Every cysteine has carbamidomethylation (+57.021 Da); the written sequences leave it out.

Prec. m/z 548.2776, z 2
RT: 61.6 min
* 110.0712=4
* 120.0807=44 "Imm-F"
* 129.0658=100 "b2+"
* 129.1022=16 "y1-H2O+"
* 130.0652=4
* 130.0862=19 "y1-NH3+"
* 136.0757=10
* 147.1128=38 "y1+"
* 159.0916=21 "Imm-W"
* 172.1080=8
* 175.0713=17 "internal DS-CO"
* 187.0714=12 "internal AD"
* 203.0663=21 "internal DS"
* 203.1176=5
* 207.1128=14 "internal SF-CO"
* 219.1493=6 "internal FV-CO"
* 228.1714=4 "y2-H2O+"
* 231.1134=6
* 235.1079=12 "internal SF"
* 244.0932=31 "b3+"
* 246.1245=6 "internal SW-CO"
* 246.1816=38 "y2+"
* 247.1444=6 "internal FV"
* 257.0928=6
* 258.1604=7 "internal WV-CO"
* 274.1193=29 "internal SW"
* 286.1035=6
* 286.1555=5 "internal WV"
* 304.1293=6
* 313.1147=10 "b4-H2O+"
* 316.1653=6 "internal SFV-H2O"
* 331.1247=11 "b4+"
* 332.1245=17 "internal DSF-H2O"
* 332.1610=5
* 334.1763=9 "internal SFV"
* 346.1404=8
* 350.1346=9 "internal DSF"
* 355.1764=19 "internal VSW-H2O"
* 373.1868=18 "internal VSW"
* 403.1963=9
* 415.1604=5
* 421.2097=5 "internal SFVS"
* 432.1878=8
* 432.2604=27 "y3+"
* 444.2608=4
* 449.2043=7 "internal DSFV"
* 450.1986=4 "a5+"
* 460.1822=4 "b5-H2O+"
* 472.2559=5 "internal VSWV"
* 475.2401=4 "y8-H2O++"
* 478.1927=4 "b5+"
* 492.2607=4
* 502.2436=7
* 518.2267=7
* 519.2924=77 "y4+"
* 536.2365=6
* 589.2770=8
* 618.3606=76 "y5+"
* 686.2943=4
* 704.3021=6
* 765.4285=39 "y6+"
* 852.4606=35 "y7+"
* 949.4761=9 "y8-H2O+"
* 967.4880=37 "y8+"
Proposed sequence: GADSFVSWVK 0.99
PTMs: none; Molecular formula: C51H74N12O15; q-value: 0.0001; Protein: Pyruvate carboxylase (GQ588_04750, A0A857DFD8); Location: 516-525; Species: Dehalobacter restrictus; Precursor neutral mass: 1094.541 Da

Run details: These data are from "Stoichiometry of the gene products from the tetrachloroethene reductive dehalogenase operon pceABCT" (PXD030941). The biological material was derived from Dehalobacter restrictus. Proteolysis: trypsin. The spectra come from Orbitrap Exploris 480, and fragmentation was by HCD.